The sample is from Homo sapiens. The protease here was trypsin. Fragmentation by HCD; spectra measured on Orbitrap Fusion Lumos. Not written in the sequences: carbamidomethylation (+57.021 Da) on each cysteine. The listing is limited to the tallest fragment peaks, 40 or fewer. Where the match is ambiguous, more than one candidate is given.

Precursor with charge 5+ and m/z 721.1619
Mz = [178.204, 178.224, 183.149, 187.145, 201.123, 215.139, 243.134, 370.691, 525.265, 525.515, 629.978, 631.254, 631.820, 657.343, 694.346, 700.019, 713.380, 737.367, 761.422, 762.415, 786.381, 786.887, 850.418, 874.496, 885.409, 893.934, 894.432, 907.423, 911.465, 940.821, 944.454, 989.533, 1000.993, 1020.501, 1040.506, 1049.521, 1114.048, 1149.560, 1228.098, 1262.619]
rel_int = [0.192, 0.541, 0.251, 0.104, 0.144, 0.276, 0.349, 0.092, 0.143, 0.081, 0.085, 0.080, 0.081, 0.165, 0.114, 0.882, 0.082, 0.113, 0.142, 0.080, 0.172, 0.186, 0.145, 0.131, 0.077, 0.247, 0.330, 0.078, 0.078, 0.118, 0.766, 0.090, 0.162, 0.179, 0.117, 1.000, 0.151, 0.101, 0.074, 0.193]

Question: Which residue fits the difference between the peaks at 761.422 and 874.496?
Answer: Gap: 113.074 | Match: leucine or isoleucine (L/I) | Residue mass: 113.084

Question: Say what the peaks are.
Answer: 657.343 = y_10++ | 786.381 = y_12++ +EE | 850.418 = y_13++ +Q | 893.934 = y_14++ +S | 944.454 = y_15++ +T | 629.978 = y_15+++ | 1000.993 = y_16++ +I | 1049.521 = y_17++ +P | 700.019 = y_17+++ | 1114.048 = y_18++ +E | 1228.098 = y_20++ +DL | 243.134 = b_2 +LE | 761.422 = b_5 +IK(gg)Y | 874.496 = b_6 +I | 989.533 = b_7 +D | 1262.619 = b_10 +SAD | 631.820 = b_10++ | 885.409 = y_14-NH3++ | 1040.506 = y_17-H2O++ | 215.139 = a_2 | 786.887 = y_12++ M+1 | 894.432 = y_14++ M+1

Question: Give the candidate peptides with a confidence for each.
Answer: LEIK(gg)YIDSADLEPITSQEEPVRYHEAWQK
Assignment confidence: 99%